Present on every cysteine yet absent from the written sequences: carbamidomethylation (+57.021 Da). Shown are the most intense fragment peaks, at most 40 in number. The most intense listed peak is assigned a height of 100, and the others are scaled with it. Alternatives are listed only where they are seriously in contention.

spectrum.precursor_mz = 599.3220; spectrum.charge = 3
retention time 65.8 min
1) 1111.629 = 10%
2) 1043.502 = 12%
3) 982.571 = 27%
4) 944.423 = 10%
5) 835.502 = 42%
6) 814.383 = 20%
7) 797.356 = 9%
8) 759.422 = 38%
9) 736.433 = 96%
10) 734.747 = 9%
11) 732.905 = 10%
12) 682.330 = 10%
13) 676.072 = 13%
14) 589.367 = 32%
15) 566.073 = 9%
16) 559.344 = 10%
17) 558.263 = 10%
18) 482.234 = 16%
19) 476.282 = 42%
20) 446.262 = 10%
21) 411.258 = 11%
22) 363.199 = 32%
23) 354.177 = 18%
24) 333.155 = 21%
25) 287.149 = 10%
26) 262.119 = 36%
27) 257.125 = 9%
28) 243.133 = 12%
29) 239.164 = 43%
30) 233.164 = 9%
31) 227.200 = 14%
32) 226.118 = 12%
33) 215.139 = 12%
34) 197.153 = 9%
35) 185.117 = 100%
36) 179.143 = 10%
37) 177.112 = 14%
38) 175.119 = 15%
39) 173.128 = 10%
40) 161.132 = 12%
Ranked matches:
1. FNAPGAQQFVFLLSTR | 99%
PTMs: none
Monoisotopic mass: 1794.9417 Da
Precursor error: +1.4 ppm
Backbone bonds with an ion: 10 of 15
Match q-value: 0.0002
Precursor neutral mass: 1794.944 Da
Order not shown by the fragments: F1-N2, P4-A6, S14-T15
Marked peaks:
y6 736.43
y7 835.50
y4 476.28
b2 262.12
y5 589.37
y3 363.20
y8 982.57
b3 333.16
b8 814.38
int PGAQ 354.18
int PGAQQ 482.23
y1 175.12
int APG 226.12
b10-NH3 1043.50
b9-NH3 944.42
b6 558.26
int QQ 257.13
b8-NH3 797.36

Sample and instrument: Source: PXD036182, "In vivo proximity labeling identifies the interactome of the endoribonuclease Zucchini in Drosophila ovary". Sample organism: Drosophila melanogaster. Experimental condition: material: ovary; extract: streptavidin-enriched biotinylated peptides. The enzyme used for digestion was trypsin. The peptide ions were fragmented by HCD; the mass spectrometer was Orbitrap Eclipse.